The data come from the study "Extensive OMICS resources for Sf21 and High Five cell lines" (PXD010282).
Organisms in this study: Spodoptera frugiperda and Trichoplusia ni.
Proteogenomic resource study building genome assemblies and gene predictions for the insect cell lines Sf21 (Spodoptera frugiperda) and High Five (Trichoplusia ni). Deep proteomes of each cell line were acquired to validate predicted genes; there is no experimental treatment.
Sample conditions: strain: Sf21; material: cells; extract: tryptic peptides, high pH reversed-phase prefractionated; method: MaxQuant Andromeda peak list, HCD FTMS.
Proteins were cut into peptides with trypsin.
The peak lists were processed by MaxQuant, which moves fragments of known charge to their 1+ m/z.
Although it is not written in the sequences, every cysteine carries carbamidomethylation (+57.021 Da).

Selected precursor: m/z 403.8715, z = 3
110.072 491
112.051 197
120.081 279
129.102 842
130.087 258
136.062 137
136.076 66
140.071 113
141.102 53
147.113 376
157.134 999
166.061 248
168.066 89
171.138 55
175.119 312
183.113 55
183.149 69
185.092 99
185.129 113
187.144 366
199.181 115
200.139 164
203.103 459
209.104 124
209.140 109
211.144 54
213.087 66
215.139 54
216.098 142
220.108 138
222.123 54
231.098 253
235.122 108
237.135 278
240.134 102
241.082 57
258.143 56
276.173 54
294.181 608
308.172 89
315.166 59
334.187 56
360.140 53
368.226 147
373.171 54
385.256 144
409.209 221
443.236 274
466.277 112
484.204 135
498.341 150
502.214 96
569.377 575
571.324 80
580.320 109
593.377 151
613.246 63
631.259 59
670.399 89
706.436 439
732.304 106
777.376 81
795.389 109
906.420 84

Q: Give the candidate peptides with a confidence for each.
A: AITEEEKDFK, confident, 99%

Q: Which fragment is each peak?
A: immonium F at 120.081, y1-H2O at 129.102, y1-NH3 at 130.087, y1 at 147.113, a2 at 157.134, b2 at 185.129, y2-H2O at 276.173, y2 at 294.181, internal-TEE at 360.140, internal-EKD at 373.171, y3 at 409.209, internal-EEKD at 502.214, y6-H2O at 777.376, y6 at 795.389, y7-H2O at 906.420

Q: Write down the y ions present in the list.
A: y1, y2, y3 and y6.

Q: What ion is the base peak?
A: It is a2 at m/z 157.134: the first 2 residues (AI), charge 1+, minus CO.